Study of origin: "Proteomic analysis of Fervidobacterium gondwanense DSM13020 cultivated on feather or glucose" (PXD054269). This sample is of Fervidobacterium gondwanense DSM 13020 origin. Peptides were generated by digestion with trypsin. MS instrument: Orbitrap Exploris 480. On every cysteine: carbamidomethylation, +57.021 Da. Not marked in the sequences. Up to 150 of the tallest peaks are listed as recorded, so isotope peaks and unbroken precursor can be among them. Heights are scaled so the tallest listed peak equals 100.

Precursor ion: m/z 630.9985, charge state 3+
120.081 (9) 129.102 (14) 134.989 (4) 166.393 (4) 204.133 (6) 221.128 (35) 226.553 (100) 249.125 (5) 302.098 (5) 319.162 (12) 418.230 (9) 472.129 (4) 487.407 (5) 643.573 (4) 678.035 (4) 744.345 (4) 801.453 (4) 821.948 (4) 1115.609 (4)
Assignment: TFDGEVKVVDGNIVVN(+0.98)GK 0.90
PTMs: deamidation on N16
Share of listed intensity explained: 44%
Protein: Glyceraldehyde-3-phosphate dehydrogenase (SAMN02745226_01588, A0A1M7T5U4)
Location: 52-69
Organism: Fervidobacterium gondwanense
Order not fixed by the main ion series: T1-F2, D3-D10, G11-V14, G17-K18
Labelled peaks:
* 204.13 = y2
* 319.16 = y3
* 418.23 = y4
* 801.45 = y8
* 821.95 = y16^2
* 249.13 = b2
* 129.10 = y1-18
* 221.13 = a2
* 302.10 = internal DGE
* 120.08 = immonium F